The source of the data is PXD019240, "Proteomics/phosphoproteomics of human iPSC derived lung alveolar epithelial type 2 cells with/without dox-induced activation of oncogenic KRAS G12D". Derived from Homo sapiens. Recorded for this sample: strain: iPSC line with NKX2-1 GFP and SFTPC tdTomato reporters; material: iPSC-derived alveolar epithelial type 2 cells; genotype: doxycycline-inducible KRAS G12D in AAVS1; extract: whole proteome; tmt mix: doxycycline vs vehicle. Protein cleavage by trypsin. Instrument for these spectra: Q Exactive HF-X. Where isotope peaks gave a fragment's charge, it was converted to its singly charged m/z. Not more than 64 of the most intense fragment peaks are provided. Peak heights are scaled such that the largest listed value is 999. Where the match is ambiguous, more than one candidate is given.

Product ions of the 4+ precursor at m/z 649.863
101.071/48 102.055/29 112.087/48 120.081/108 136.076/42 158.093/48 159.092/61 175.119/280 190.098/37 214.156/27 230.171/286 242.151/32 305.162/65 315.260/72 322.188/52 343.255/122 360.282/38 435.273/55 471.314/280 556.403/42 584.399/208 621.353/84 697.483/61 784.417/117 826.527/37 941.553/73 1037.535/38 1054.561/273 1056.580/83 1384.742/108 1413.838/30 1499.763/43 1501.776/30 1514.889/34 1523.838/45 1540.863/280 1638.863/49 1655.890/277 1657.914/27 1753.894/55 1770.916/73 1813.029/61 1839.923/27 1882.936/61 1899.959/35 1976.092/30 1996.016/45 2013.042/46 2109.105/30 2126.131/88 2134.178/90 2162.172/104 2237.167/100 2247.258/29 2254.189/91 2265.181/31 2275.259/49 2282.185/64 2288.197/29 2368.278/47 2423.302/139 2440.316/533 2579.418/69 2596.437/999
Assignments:
* 175.119 = y(1)+
* 322.188 = y(2)+
* 435.273 = y(3)+
* 621.353 = y(4)+
* 784.417 = y(5)+
* 1054.561 = y(7)+
* 1540.863 = y(9)+
* 1655.890 = y(10)+
* 1770.916 = y(11)+
* 1899.959 = y(12)+
* 2013.042 = y(13)+
* 2126.131 = y(14)+
* 2254.189 = y(15)+
* 343.255 = b(1)+
* 471.314 = b(2)+
* 584.399 = b(3)+
* 697.483 = b(4)+
* 826.527 = b(5)+
* 941.553 = b(6)+
* 1056.580 = b(7)+
* 1413.838 = b(8)+
* 1813.029 = b(11)+
* 1976.092 = b(12)+
* 2162.172 = b(13)+
* 2275.259 = b(14)+
* 158.093 = y(1)-NH3+
* 305.162 = y(2)-NH3+
* 1037.535 = y(7)-NH3+
* 1523.838 = y(9)-NH3+
* 1638.863 = y(10)-NH3+
* 1753.894 = y(11)-NH3+
* 1882.936 = y(12)-NH3+
* 1996.016 = y(13)-NH3+
* 2109.105 = y(14)-NH3+
* 2237.167 = y(15)-NH3+
* 315.260 = a(1)+
* 556.403 = a(3)+
* 2134.178 = a(13)+
* 2247.258 = a(14)+
* 2596.437 = precursor+
* 214.156 = int. QL-CO
* 242.151 = int. QL
* 101.071 = Imm-Q
* 102.055 = Imm-E
* 112.087 = Imm-R-NH3
* 120.081 = Imm-F
* 136.076 = Imm-Y
* 159.092 = Imm-W
* 230.171 = tag ion
Candidate: (+229.16)-LQLLEDDK(+229.16)ENRYWIFR, probability 99%
Chemical formula: C114[13C]8H188N28[15N]2O32
Calculated mass: 2595.4215 Da
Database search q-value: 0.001
Species: Homo sapiens
Measured neutral mass: 2595.423 Da